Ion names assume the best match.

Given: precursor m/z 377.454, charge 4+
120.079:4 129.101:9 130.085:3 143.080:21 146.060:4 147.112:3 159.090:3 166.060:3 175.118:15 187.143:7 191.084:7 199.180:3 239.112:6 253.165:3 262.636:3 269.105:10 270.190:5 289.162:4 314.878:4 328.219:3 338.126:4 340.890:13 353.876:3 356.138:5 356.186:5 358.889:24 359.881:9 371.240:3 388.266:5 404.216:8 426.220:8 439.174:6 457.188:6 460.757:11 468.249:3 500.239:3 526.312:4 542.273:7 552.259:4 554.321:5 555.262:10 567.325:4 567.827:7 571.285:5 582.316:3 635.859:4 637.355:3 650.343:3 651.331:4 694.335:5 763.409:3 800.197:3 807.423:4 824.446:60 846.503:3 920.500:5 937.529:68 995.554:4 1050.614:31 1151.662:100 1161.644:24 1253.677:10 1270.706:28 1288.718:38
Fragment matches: 175.118 is y1; 191.084 is a2; 239.112 is int(HT); 269.105 is int(MH); 270.190 is int(LR); 289.162 is y2; 338.126 is b3-H2O; 356.138 is b3; 356.186 is y5 2+; 404.216 is y6-NH3 2+; 426.220 is y3; 439.174 is b4-H2O; 457.188 is b4; 460.757 is y7-NH3 2+; 552.259 is b5-H2O; 555.262 is y4; 567.325 is y9-H2O 2+; 567.827 is y9-NH3 2+; 635.859 is y10-H2O 2+; 694.335 is y5-NH3; 807.423 is y6-NH3; 824.446 is y6; 920.500 is y7-NH3; 937.529 is y7; 1050.614 is y8; 1151.662 is y9; 1270.706 is y10-H2O; 1288.718 is y10
Possible peptides:
#1 SMHTLLLREHNR: 99%
Monoisotopic mass: 1505.7885 Da
Matched intensity: 68%
From protein: Myeloperoxidase (MPO, P05164)
Position in protein: 414-425
Precursor neutral mass: 1505.787 Da
Peptide ends: one end was not made by the enzyme
Order not shown by the fragments: S1-M2

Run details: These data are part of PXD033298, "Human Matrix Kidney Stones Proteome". The sample material stems from Homo sapiens. Sample conditions: material: kidney matrix stone; clinical group: nephrolithiasis; extract: guanidine HCl/EDTA protein extract, tryptic digest. Proteolysis: trypsin. Instrument: Orbitrap Fusion.